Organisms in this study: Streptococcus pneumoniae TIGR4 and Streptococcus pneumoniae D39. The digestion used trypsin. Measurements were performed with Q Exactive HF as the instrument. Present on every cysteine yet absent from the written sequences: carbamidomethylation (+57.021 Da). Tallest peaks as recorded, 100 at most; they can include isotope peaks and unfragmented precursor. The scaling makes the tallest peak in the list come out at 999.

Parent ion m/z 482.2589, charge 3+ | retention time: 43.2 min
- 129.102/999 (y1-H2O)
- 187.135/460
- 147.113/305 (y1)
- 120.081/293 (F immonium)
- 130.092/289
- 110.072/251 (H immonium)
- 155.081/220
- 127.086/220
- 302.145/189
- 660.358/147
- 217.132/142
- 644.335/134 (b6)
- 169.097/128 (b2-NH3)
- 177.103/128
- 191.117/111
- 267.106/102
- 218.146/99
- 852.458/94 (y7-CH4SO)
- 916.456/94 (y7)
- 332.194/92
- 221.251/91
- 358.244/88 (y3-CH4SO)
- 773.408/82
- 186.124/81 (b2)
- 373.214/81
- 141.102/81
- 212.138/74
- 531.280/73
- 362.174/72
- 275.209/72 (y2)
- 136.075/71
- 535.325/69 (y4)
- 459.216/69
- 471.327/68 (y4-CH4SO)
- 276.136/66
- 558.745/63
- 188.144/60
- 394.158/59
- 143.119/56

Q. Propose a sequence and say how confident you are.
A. KGPFVDEHLM(ox)KK
Conf.: 0.99
Alternative assignments: none in contention

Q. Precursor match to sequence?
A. Calculated m/z: 482.2588; error: +0.3 ppm.

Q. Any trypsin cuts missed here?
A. Missed sites: 2, after K1 and K11.

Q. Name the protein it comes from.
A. Small ribosomal subunit protein uS19 (rpsS, Q04MN2, Streptococcus pneumoniae), residues 7 to 18.

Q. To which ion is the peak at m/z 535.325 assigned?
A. The peak at m/z 535.325 comes from y4, that is, the last 4 residues (LMKK), charge 1+.